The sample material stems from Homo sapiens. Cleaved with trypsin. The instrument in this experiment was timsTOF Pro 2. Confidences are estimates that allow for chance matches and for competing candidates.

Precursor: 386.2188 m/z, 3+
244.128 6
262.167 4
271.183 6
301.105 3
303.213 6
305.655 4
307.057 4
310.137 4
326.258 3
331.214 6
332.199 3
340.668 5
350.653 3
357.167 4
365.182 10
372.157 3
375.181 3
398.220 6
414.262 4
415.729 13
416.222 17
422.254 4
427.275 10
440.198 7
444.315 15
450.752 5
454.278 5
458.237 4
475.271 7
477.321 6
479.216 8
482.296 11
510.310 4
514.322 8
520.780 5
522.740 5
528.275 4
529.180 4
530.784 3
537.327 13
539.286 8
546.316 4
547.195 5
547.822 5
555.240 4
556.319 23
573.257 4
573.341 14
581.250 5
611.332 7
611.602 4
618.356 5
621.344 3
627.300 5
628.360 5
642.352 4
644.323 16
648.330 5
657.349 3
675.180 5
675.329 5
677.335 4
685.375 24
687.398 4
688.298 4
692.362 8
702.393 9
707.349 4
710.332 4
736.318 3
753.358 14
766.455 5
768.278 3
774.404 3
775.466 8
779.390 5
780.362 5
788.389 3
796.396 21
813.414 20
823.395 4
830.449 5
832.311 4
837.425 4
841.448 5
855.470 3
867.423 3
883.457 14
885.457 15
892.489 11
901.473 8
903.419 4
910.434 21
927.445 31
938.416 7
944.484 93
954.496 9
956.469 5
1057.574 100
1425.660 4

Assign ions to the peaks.
331.214 [y2] | 573.341 [y4] | 702.393 [y5] | 830.449 [y6] | 415.729 [y6++] | 944.484 [y7] | 1057.574 [y8] | 427.275 [y3-NH3] | 556.319 [y4-NH3] | 685.375 [y5-NH3] | 813.414 [y6-NH3] | 520.780 [y8-NH3++] | 528.275 [internal EELR]

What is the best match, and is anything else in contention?
1) VINQEELRR, probability 99%

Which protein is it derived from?
Zinc finger protein 830 (ZNF830, Q96NB3), residues 15 to 23.

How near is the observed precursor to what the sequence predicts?
Using the theoretical m/z of 386.2193, one obtains an error of -1.3 ppm.

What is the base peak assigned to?
Identity of m/z 1057.574: y8 - the last 8 residues (INQEELRR), charge 1+.